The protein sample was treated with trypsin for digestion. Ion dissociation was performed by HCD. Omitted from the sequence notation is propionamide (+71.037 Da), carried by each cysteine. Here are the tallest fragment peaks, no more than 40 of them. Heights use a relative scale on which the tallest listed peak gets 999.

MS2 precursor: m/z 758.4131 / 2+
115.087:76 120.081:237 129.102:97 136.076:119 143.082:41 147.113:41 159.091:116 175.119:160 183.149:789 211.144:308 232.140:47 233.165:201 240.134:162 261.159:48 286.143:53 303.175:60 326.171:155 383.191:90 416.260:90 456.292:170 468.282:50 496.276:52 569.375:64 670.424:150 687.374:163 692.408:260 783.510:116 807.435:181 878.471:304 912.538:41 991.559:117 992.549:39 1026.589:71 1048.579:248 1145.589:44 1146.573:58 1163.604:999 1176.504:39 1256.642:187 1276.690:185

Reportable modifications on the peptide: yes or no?
Yes. Modification entry: deamidation on N5.

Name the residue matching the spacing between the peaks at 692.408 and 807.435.
The match is aspartate (D): gap 115.027, residue mass 115.027.

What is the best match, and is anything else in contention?
AAPLN[Deamidated]GLADYIIQR
P(correct): 0.99

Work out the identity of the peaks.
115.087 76 a_2
120.081 237 unassigned
129.102 97 unassigned
136.076 119 immonium Y
143.082 41 b_2
147.113 41 unassigned
159.091 116 unassigned
175.119 160 y_1
183.149 789 int(PL-CO)
211.144 308 int(PL)
232.140 47 unassigned
233.165 201 unassigned
240.134 162 b_3
261.159 48 unassigned
286.143 53 unassigned
303.175 60 y_2
326.171 155 int(PLN[Deamidated])
383.191 90 int(PLN[Deamidated]G)
416.260 90 y_3
456.292 170 unassigned
468.282 50 unassigned
496.276 52 int(PLN[Deamidated]GL)
569.375 64 unassigned
670.424 150 unassigned
687.374 163 y_12++
692.408 260 y_5
783.510 116 unassigned
807.435 181 y_6
878.471 304 y_7
912.538 41 unassigned
991.559 117 y_8
992.549 39 unassigned
1026.589 71 unassigned
1048.579 248 y_9
1145.589 44 y_10-H2O
1146.573 58 y_10-NH3
1163.604 999 y_10
1176.504 39 unassigned
1256.642 187 unassigned
1276.690 185 y_11

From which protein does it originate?
Geranylgeranyl diphosphate synthase (PANT1444_LOCUS5890, A0A7S0HFI3, Phaeocystis antarctica), residues 338 to 351.

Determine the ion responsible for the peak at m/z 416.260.
m/z 416.260 is assigned as y_3, that is, the last 3 residues (IQR), charge 1+.

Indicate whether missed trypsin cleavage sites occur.
There are none.

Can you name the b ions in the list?
b2 and b3.